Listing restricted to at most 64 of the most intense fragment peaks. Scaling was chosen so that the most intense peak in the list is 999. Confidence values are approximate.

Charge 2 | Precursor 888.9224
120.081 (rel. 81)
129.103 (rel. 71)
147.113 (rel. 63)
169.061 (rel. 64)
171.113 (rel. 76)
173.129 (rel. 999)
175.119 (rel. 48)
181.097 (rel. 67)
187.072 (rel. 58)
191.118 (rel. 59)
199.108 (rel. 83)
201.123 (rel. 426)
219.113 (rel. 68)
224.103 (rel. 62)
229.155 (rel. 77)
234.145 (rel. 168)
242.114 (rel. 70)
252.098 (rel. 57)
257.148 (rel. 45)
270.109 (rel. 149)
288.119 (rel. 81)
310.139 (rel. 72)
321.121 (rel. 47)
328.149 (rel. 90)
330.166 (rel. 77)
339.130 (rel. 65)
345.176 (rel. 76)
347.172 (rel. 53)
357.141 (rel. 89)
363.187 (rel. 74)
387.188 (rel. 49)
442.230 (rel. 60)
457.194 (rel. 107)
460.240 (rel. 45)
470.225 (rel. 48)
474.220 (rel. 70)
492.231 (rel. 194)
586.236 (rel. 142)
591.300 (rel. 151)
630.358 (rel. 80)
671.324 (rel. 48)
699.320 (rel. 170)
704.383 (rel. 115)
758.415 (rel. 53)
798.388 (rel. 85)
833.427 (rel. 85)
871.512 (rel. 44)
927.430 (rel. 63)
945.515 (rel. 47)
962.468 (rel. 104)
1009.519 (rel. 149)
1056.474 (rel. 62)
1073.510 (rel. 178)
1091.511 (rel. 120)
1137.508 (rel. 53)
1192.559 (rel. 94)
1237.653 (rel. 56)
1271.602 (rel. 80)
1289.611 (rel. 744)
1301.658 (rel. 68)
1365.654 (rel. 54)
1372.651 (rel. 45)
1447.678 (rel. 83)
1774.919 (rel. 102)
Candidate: SIEGTPTEEELVEESK
ID confidence: 99%
Modifications: none | Elemental formula: C74H121N17O33 | Matched intensity: 74% | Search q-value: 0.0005 | Neutral mass: 1775.830 Da
Annotated peaks:
ion	m/z
y1	147.11
y2	234.15
y3	363.19
y4	492.23
y5	591.30
y6	704.38
y7	833.43
y8	962.47
y9	1091.51
y10	1192.56
y11	1289.61
y13	1447.68
b2	201.12
b3	330.17
b4	387.19
y1-H2O	129.10
y3-H2O	345.18
y4-H2O	474.22
y9-H2O	1073.51
y11-H2O	1271.60
y12-H2O	1372.65
b5-H2O	470.23
a2	173.13
internal-EG-H2O	169.06
internal-TP-CO	171.11
internal-TP-H2O	181.10
internal-EG	187.07
internal-TP	199.11
internal-EGT-H2O	270.11
internal-EGT	288.12
internal-PTE-H2O	310.14
internal-PTE	328.15
internal-PTEE	457.19
internal-PTEEE	586.24
internal-PTEEEL	699.32

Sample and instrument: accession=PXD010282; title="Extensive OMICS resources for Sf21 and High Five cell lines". The study's record names Spodoptera frugiperda and Trichoplusia ni. The sample: strain: Sf21; material: cells; extract: tryptic peptides, high pH reversed-phase prefractionated; method: MaxQuant Andromeda peak list, HCD FTMS. Digestion: trypsin. Multiply charged fragments may be listed at their singly charged m/z, since the data were charge-deconvoluted.